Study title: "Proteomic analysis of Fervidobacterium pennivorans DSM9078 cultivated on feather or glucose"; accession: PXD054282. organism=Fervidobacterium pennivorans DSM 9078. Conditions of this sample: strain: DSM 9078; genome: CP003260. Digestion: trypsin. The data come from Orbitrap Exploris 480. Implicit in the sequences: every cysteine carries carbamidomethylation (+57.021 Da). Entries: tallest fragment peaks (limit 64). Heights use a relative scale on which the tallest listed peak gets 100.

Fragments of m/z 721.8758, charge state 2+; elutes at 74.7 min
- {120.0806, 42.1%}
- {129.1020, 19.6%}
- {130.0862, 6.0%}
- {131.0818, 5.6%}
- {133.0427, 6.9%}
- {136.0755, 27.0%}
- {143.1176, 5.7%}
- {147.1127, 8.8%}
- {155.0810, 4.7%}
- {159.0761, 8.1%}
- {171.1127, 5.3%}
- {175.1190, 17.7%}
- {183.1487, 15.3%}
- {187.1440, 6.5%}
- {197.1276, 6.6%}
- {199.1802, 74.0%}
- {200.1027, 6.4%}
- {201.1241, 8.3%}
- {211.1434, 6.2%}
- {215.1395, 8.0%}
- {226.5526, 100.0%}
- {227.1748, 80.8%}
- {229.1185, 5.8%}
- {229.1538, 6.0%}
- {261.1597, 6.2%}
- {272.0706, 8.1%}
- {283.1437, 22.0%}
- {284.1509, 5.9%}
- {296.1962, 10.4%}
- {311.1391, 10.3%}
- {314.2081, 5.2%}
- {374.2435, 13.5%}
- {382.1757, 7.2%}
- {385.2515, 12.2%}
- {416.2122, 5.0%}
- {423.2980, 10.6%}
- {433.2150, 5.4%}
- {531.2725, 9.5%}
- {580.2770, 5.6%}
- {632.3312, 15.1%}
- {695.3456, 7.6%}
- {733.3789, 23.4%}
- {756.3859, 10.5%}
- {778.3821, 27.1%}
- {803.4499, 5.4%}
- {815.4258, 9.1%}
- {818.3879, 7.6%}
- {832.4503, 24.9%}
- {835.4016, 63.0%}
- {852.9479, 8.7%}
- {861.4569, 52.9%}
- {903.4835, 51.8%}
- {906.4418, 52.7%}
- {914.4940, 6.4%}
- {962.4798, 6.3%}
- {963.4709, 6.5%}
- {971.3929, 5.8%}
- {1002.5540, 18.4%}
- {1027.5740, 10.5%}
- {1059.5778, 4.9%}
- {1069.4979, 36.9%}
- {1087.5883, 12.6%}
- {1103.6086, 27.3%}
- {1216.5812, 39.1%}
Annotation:
m/z 175.1190: y1 +R
m/z 433.2150: y4 +SNG
m/z 580.2770: y5 +F
m/z 778.3821: y7 +PT
m/z 835.4016: y8 +G
m/z 906.4418: y9 +A
m/z 1069.4979: y10 +Y
m/z 1216.5812: y11 +F
m/z 227.1748: b2 +II
m/z 374.2435: b3 +F
m/z 199.1802: a2
m/z 155.0810: internal-GP
m/z 261.1597: internal-IF
m/z 283.1437: internal-FY-CO
m/z 311.1391: internal-FY
m/z 382.1757: internal-FYA
m/z 120.0806: imm F
m/z 136.0755: imm Y
Possible identities:
1. IIFYAGPTFSNGR (99%)
Mass error: +1.1 ppm | Explained intensity: 46% | Protein: Hydro-lyase family enzyme, Fe-S type, tartrate/fumarate subfamily (Ferpe_0623, H9UB59) | Position in protein: 56-68 | Organism: Fervidobacterium pennivorans
Apparently also in the isolation window: LIITVAVTGAEVTR (2+), giving y6 632.3312, y7 733.3789, y8 832.4503, y9 903.4835, y10 1002.5540, y11 1103.6086